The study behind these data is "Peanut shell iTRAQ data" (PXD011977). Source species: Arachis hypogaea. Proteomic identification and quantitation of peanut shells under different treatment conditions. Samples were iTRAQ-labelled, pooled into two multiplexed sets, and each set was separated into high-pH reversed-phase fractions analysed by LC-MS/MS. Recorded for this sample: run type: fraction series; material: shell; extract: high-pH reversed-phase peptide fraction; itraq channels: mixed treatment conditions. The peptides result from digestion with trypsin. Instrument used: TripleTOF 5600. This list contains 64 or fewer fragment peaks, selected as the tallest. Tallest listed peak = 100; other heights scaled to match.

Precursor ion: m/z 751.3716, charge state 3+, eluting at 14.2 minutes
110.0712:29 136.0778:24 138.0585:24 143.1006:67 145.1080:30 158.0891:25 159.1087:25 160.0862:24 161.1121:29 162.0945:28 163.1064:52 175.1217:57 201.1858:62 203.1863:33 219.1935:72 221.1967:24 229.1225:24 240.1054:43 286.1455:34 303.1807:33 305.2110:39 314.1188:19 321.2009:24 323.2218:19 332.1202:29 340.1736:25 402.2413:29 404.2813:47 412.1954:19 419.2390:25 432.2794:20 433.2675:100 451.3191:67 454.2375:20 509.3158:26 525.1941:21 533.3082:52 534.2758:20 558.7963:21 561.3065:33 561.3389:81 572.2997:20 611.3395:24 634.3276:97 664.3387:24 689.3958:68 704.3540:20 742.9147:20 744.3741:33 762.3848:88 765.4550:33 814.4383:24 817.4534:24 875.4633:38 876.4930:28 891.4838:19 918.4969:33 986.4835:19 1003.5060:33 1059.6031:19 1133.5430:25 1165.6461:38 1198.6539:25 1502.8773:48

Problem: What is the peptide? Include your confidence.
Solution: [iTRAQ8plex]-QQQQTTDDQLQTMVQR (almost certain)

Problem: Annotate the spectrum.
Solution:
mz,ion
433.2675,b1+
634.3276,y5+
762.3848,y6+
561.3389,b2+
689.3958,b3+
175.1217,y1+
305.2110,cleaved tag
875.4633,y7+
286.1455,y2-NH3+
303.1807,y2+
918.4969,b5+
744.3741,y6-H2O+
402.2413,y3+
817.4534,b4+

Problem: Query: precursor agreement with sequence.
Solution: m/z (calc) = 751.3796; error = -10.6 ppm.

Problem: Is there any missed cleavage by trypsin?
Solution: No site was missed.

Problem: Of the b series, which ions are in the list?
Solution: b1, b2, b3, b4 and b5.

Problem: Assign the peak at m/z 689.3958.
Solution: The peak at m/z 689.3958 is the ion b3+, which here means the first 3 residues (QQQ), charge 1+.